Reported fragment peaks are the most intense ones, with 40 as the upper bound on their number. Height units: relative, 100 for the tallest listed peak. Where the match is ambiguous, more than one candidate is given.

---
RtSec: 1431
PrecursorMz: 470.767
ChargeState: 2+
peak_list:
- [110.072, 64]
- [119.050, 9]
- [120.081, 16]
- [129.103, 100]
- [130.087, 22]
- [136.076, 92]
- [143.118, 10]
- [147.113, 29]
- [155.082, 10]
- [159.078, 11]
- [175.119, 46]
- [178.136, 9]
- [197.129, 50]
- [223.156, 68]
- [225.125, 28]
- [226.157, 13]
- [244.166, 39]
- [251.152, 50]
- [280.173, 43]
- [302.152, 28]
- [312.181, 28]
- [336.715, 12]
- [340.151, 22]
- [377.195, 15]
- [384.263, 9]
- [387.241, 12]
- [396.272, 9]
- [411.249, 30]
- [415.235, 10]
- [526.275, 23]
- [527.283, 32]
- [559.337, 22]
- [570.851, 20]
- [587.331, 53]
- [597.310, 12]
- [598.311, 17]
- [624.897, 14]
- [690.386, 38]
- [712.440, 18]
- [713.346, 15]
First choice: HLPGFIEK
Probability: 0.90
Formula: C45H69N11O11
Monoisotopic mass: 939.5178 Da
Bonds covered: 2 of 7
Stretches of unproven order: H1-L2, P3-E7
Peak labels:
  129.10 y1-H2O
  223.16 a2
  110.07 imm H
  251.15 b2
  690.39 y6
  147.11 y1
  302.15 int PGF
  130.09 y1-NH3
  120.08 imm F
  415.24 int LPGF

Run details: Peptides were produced with trypsin as the protease. The experiment used HCD for fragmentation.